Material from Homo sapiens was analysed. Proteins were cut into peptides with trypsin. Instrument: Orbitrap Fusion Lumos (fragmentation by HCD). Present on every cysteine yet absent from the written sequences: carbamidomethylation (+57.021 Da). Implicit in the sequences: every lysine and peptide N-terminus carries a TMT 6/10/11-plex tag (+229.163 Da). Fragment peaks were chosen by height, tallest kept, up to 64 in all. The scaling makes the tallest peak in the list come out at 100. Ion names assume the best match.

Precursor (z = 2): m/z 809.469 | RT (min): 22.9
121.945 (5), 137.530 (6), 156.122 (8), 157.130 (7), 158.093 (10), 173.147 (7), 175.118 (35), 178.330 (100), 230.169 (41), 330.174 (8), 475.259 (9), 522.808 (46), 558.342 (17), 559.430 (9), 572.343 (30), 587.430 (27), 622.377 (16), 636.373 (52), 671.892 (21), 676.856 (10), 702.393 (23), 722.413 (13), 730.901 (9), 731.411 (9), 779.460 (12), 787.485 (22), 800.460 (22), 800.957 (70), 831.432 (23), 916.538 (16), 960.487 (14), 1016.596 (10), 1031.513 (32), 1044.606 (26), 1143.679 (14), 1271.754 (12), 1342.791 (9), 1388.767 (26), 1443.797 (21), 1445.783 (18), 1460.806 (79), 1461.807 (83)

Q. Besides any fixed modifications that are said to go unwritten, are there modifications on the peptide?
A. None.

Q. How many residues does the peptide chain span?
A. Its length is 10 residues.

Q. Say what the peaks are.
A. y1 = 175.118; y4 = 475.259; y6 = 702.393; y7 = 831.432; y8 = 960.487; y9 = 1031.513; b1 = 587.430; b4 = 916.538; b5 = 1044.606; b5^2+ = 522.808; b6 = 1143.679; b6^2+ = 572.343; b7 = 1271.754; b7^2+ = 636.373; b8 = 1342.791; b8^2+ = 671.892; b9 = 1443.797; b9^2+ = 722.413; y1-NH3 = 158.093; y3-NH3 = 330.174; a1 = 559.430; precursor-H2O^2+ = 800.460; precursor-NH3^2+ = 800.957; cleaved tag = 230.169

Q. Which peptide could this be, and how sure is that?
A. {"KAEEQVQATR": "99%"}

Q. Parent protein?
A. Tax1-binding protein 1 (TAX1BP1, Q86VP1), residues 358 to 367.

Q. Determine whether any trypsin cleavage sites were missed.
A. Yes: after K1 (1 in all).

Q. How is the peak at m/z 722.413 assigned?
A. At m/z 722.413 the ion is b9^2+, which denotes the first 9 residues (KAEEQVQAT), charge 2+.